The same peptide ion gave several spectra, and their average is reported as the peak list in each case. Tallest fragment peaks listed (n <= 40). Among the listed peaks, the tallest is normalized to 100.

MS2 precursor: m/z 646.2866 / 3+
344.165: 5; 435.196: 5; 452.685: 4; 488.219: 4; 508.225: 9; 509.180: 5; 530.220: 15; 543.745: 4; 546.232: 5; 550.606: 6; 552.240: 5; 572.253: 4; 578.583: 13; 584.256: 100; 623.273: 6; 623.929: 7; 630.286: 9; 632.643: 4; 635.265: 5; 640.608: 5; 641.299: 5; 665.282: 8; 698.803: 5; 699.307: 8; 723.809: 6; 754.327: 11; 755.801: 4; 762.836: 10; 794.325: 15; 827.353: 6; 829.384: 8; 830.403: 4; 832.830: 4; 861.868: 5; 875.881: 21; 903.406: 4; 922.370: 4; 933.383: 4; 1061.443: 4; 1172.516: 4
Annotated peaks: 435.20: y_3, 452.69: y_7-H2O(2+), 508.23: b_9(2+), 530.22: y_8(2+), 546.23: y_4-H2O, 572.25: b_10(2+), 584.26: y_14(3+), 630.29: y_10(2+), 640.61: precursor-NH3(3+), 665.28: y_5, 698.80: y_11(2+), 699.31: y_11(2+) M+1, 754.33: y_12-NH3(2+), 762.84: y_12(2+), 794.33: y_6, 827.35: y_13(2+), 875.88: y_14(2+), 922.37: y_7, 933.38: y_15(2+), 1172.52: y_9
Sequence: ADPEQHSLHQETEEMR
Estimated confidence: 99%
Modifications: none
Theoretical neutral mass: 1935.8381 Da
Intensity explained: 71%

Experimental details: Species sampled: Zea mays. Fragmentation method: CID.